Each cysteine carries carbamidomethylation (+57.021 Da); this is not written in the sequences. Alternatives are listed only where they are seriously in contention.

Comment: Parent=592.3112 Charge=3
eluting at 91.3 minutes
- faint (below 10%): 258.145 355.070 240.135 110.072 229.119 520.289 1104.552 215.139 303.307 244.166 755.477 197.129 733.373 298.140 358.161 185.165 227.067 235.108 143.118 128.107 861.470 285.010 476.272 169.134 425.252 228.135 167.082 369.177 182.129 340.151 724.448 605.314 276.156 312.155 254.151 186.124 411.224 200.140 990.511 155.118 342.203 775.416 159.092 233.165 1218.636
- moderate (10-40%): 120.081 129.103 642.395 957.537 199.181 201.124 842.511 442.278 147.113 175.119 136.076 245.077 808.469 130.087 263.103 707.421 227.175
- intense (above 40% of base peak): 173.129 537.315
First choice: SLEDLLNEKQESLEK
Assignment confidence: 99%
PTMs: none | Molecular formula: C75H127N19O30 | Theoretical neutral mass: 1773.8996 Da | Precursor mass error: +6.8 ppm | Intensity explained: 34% | Backbone bonds with an ion: 9 of 14 | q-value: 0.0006 | Protein match: Microtubule-associated tumor suppressor 1 homolog (Mtus1, Q5HZI1) | Residues: 1023-1037 | Neutral mass: 1773.912 Da
Ions assigned: 147.113 y1, 276.156 y2, 476.272 y4, 605.314 y5, 733.373 y6, 861.470 y7, 990.511 y8, 1104.552 y9, 201.124 b2, 129.103 y1-18, 130.087 y1-17, 258.145 y2-18, 312.155 b3-18, 173.129 a2, 340.151 int. LED-18, 342.203 int. DLL, 358.161 int. LED

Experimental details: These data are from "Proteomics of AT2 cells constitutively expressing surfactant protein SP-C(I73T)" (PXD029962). The material is from Mus musculus. Experimental condition: strain: C57BL/6J; material: isolated lung alveolar type 2 cells; genotype: wild type (WT/CreERT). The enzyme used for digestion was trypsin. Mass spectrometer: Q Exactive HF. Fragmentation method: HCD.